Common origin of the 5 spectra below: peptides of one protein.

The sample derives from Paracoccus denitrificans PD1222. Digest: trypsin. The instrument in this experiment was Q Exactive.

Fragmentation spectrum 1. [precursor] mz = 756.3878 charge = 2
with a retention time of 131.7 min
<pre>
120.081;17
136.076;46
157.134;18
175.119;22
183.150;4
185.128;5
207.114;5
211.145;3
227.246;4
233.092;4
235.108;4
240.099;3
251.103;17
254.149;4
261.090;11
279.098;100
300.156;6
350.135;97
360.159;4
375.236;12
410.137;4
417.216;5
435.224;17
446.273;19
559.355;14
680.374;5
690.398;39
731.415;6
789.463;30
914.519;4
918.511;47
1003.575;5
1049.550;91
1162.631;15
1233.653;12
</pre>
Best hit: YDAIMEVMLASLR
Assignment confidence: 0.90
What each peak is:
y1: 175.119
y3: 375.236
y4: 446.273
y5: 559.355
y6: 690.398
y7: 789.463
y8: 918.511
y9: 1049.550
y10: 1162.631
b2: 279.098
b3: 350.135
b2-18: 261.090
a2: 251.103
int. AI-28: 157.134
int. AI: 185.128
int. DAI: 300.156
int. MEV: 360.159
immonium Y: 136.076

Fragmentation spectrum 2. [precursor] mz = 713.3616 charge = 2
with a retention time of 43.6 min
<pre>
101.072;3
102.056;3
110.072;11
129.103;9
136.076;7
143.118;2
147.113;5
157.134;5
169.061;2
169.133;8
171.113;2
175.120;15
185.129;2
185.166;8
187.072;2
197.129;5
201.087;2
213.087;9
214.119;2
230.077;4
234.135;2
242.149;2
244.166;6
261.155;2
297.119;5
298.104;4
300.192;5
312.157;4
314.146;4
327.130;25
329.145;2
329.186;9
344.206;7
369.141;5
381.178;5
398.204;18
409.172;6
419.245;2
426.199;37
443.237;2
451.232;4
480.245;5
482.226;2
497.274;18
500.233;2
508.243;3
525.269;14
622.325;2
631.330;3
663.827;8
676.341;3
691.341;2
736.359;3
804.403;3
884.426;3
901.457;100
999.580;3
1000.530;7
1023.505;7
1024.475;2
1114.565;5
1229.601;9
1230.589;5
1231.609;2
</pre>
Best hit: VPDNVPQQEMLR
Assignment confidence: 0.99
What each peak is:
y1: 175.120
y3: 419.245
y5: 676.341
y6: 804.403
y7: 901.457
y7(2+): 451.232
y8: 1000.530
y9: 1114.565
y10: 1229.601
y11(2+): 663.827
b2: 197.129
b3: 312.157
b4: 426.199
b5: 525.269
b6: 622.325
y7-17: 884.426
b4-17: 409.172
b5-17: 508.243
a2: 169.133
a4: 398.204
a5: 497.274
int. PD: 213.087
int. NV: 214.119
int. DN: 230.077
int. PDN: 327.130
int. DNV: 329.145
immonium Q: 101.072
immonium E: 102.056

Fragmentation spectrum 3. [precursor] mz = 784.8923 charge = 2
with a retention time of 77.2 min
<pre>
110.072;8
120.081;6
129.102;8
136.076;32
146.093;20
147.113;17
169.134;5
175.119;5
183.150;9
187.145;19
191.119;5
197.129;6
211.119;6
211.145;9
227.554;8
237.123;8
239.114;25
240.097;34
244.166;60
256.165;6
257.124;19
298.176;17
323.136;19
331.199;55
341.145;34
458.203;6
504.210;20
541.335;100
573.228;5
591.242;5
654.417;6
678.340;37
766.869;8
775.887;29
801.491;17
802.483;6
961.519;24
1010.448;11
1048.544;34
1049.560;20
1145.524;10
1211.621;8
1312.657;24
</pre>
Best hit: QQTYSC(cam)FLPISPK
Assignment confidence: 0.99
What each peak is:
y1: 147.113
y2: 244.166
y3: 331.199
y5: 541.335
y6: 654.417
y7: 801.491
y8: 961.519
y9: 1048.544
y10: 1211.621
y11: 1312.657
b2: 257.124
y1-18: 129.102
b2-18: 239.114
b2-17: 240.097
b3-17: 341.145
b4-17: 504.210
b5-17: 591.242
b8-18: 1010.448
precursor-18(2+): 775.887
int. LP-28: 183.150
int. LP: 211.145
int. PIS: 298.176
immonium F: 120.081
immonium Y: 136.076

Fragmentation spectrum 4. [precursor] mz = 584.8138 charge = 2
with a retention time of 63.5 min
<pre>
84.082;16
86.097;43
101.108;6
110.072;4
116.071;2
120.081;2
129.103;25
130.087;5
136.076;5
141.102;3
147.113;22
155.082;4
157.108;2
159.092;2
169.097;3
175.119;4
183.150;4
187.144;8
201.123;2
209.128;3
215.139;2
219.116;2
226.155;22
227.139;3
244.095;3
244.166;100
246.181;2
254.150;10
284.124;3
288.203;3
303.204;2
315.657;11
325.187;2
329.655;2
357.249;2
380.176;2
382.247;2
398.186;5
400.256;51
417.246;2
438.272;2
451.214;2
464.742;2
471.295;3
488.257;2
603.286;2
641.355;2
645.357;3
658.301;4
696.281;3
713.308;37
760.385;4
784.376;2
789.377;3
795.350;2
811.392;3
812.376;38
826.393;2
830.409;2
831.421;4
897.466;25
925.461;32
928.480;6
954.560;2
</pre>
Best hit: RMYFDVIPK
Assignment confidence: 0.99
What each peak is:
y1: 147.113
y2: 244.166
y3: 357.249
b3: 451.214
b5: 713.308
b6: 812.376
b7: 925.461
y1-18: 129.103
y1-17: 130.087
y2-18: 226.155
y2-17: 227.139
b5-17: 696.281
b6-17: 795.350
a6: 784.376
a7: 897.466
immonium K-17: 84.082
immonium L/I: 86.097
immonium K: 101.108
immonium F: 120.081
immonium Y: 136.076

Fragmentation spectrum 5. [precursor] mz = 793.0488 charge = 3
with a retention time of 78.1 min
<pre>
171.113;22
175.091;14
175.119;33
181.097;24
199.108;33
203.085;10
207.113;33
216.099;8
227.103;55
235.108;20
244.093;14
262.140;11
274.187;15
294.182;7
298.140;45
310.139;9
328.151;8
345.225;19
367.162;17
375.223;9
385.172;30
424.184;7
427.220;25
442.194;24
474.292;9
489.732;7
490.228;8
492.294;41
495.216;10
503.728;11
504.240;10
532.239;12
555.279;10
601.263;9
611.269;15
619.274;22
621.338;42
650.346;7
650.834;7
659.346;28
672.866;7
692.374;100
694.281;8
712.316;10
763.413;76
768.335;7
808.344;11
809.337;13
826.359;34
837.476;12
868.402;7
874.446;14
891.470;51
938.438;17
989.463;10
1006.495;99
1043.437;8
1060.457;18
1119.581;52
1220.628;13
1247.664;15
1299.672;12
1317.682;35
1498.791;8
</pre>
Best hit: YAPEASPETNPTLDQAAEFAVR
Assignment confidence: 0.99
What each peak is:
y1: 175.119
y2: 274.187
y3: 345.225
y4: 492.294
y5: 621.338
y6: 692.374
y7: 763.413
y8: 891.470
y9: 1006.495
y10: 1119.581
y11: 1220.628
y12: 1317.682
y12(2+): 659.346
b2: 235.108
b5: 532.239
b6: 619.274
b10: 1060.457
y8-17: 874.446
y9-17: 989.463
y12-18: 1299.672
y12-17(2+): 650.834
b6-18: 601.263
b10-17: 1043.437
a2: 207.113
int. AV: 171.113
int. PT-18: 181.097
int. PT: 199.108
int. TN: 216.099
int. PE: 227.103
int. DQ: 244.093
int. APE: 298.140
int. PET-18: 310.139
int. PET: 328.151
int. PEAS: 385.172
int. PTLD: 427.220
int. PETN: 442.194
int. PTLDQ: 555.279
int. PEASPE: 611.269
Apparently also in the isolation window: MADEAIHIGPPPANQSYIVIDK/3 at m/z 793.74, with b2 203.085, y2 262.140, y3 375.223, y4 474.292, b7 768.335, y7 837.476, b9 938.438, y11 1247.664, y14 1498.791

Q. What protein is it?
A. Lysine--tRNA ligase (lysS, A1B1N2).

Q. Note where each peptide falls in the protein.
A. VPDNVPQQEMLR (89-100), YDAIMEVMLASLR (164-176), QQTYSCFLPISPK (180-192), RMYFDVIPK (326-334), YAPEASPETNPTLDQAAEFAVR (401-422).

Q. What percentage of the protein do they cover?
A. Covered residues: 69/530 (13%).